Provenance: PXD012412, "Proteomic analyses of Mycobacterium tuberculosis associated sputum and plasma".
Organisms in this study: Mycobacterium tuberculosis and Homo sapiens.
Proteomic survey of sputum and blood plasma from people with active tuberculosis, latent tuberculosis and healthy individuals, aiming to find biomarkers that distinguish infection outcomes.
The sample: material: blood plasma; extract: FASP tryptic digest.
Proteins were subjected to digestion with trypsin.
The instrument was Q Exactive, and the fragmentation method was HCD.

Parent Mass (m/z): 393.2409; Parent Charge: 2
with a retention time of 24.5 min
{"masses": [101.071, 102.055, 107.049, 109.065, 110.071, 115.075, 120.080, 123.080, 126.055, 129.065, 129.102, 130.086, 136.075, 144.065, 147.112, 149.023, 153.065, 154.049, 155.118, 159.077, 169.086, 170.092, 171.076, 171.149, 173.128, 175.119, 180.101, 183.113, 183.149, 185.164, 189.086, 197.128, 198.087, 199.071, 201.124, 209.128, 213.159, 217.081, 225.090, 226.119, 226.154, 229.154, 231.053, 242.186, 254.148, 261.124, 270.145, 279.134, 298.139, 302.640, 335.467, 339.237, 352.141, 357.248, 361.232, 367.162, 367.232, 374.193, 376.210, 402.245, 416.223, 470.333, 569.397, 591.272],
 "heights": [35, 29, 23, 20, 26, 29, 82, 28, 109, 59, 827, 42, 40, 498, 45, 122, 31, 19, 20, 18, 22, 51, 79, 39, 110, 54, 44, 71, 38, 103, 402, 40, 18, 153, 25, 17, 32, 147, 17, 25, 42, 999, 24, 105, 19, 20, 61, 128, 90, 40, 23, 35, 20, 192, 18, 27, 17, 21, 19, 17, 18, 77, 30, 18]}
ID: DTVIKPL, strong, 95%
Molecular formula: C36H64N8O11
Mass error: -2.8 ppm
Intensity explained: 38%
Bonds covered: 4 of 6
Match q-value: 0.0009
Protein's organism: Homo sapiens
Measured neutral mass: 784.467 Da
Assigned peaks: 229.154 = y2, 189.086 = a2, 357.248 = y3, 199.071 = b2-H2O, 217.081 = b2, 298.139 = b3-H2O, 470.333 = y4, 339.237 = y3-H2O, 569.397 = y5